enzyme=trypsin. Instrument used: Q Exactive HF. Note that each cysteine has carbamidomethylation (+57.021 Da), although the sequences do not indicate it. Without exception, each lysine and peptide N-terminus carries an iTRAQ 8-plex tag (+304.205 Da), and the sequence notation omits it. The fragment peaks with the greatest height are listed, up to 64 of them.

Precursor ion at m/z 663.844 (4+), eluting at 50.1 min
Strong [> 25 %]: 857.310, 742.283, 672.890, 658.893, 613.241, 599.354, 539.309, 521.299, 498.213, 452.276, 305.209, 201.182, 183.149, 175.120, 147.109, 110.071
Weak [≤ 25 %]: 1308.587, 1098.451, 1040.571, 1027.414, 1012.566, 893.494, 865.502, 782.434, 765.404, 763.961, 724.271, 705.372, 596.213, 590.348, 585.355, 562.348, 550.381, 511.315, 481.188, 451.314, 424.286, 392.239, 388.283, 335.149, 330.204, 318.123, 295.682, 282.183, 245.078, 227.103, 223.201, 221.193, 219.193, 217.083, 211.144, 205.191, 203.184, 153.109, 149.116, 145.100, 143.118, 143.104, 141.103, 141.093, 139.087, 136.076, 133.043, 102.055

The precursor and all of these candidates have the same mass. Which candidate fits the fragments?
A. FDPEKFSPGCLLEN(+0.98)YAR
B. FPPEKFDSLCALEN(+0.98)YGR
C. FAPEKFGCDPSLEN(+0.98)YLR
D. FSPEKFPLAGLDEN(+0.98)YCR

D
The matched b and y ions number 2 for A, 2 for B, 2 for C and 14 for D.

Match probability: 99%
Identified fragments: 102.055 (immonium E), 133.043 (immonium C(cam)), 136.076 (immonium Y), 175.120 (y(1)), 183.149 (internal PL-28), 211.144 (internal PL), 217.083 (internal DE-28), 227.103 (internal PE), 245.078 (internal DE), 282.183 (internal PLA), 318.123 (y(2)-17), 335.149 (y(2)), 424.286 (a(1)), 452.276 (b(1)), 481.188 (y(3)-17), 498.213 (y(3)), 511.315 (a(2)), 521.299 (b(2)-18), 539.309 (b(2)), 562.348 (internal EK), 590.348 (b(5)-18^2), 596.213 (y(4)-17), 599.354 (b(5)^2), 613.241 (y(4)), 672.890 (b(6)^2), 724.271 (y(5)-18), 742.283 (y(5)), 765.404 (b(4)), 857.310 (y(6)), 1027.414 (y(8)), 1098.451 (y(9)), 1308.587 (y(11))